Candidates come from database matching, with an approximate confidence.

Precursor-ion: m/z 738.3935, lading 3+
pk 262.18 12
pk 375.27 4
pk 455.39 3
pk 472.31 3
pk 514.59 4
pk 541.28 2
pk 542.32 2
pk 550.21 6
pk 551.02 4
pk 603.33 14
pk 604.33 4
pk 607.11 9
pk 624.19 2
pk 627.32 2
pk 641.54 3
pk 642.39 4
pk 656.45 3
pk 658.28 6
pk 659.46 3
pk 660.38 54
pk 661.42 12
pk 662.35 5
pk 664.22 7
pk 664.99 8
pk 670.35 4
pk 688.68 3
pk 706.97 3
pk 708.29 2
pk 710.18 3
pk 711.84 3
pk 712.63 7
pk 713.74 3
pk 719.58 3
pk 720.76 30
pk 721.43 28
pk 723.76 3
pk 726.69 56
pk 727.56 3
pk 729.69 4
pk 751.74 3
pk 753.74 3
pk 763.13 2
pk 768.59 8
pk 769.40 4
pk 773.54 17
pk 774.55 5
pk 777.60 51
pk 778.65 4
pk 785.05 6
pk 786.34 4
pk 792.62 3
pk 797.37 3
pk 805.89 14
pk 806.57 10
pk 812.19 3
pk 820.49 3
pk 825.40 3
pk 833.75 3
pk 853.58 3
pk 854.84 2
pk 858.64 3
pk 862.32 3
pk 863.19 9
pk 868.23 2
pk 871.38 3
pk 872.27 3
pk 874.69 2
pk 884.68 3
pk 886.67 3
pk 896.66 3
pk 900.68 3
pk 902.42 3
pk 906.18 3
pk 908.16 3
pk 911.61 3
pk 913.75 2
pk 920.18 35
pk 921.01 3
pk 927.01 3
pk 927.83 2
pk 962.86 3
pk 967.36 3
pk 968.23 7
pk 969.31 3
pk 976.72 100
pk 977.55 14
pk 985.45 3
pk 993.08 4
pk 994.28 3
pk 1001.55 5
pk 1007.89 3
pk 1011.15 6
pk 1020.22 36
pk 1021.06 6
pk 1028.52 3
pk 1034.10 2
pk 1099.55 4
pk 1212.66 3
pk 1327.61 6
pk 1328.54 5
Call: QEDVSVQLEALDILGDLLSR, 99%
Monoisotopic mass: 2212.1587 Da | Mass error: -0.0 ppm | Observed mass: 2212.159 Da
Fragment assignments:
* 976.72 = b(18)++
* 660.38 = y(6)+
* 777.60 = b(14)++
* 1020.22 = b(19)++
* 920.18 = b(17)++
* 720.76 = b(13)++
* 773.54 = y(7)+
* 805.89 = b(15)++
* 603.33 = y(5)+
* 262.18 = y(2)+
* 661.42 = y(6)+ isotope
* 863.19 = y(16)-NH3++ or b(16)++
* 607.11 = b(11)++
* 1327.61 = b(12)+
* 658.28 = b(6)+
* 774.55 = y(7)+ isotope
* 1001.55 = y(9)+
* 1328.54 = b(12)+ isotope
* 1099.55 = b(10)+
* 604.33 = y(5)+ isotope
* 375.27 = y(3)+
* 786.34 = b(7)+
* 642.39 = y(6)-H2O+
* 1212.66 = b(11)+
* 659.46 = b(6)+ isotope
* 1028.52 = b(9)+

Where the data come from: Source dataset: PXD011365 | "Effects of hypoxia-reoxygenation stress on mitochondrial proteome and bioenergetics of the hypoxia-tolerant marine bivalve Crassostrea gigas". The sample under study is from Magallana gigas. Proteins were subjected to digestion with trypsin. Fragment tolerance: 0.5 m/z.